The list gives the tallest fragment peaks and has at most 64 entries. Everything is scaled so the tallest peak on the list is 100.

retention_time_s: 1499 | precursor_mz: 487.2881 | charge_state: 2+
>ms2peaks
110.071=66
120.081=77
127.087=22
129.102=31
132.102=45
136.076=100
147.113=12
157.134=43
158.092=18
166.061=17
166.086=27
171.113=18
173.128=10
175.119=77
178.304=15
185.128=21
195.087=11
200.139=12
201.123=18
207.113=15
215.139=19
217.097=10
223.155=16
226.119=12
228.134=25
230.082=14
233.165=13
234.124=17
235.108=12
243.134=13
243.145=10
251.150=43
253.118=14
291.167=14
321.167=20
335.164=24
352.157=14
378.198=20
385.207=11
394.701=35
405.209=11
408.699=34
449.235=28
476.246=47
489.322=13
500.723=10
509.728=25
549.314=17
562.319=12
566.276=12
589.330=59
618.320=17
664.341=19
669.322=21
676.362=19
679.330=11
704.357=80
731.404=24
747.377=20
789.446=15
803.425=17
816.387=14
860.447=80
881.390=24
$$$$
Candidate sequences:
- ALLNIASSGK (confidence 0.90)
Molecular formula: C42H76N12O14 | Precursor mass error: +1.3 ppm | Backbone bonds with an ion: 7 of 9 | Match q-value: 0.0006 | Source protein: Alpha-1,4 glucan phosphorylase (O3P69_009645, A0AAW0SUC6) | Order not fixed by the main ion series: A1-L2, S8-G9
Marked peaks: 147.113 = y1, 291.167 = y3, 378.198 = y4, 449.235 = y5, 562.319 = y6, 676.362 = y7, 789.446 = y8, 185.128 = b2, 129.102 = y1-H2O, 157.134 = a2

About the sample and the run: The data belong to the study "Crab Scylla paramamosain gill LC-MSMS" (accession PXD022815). Species sampled: Scylla paramamosain. Digestion: trypsin. For these measurements the instrument was Orbitrap Fusion Lumos and fragmentation was done by HCD.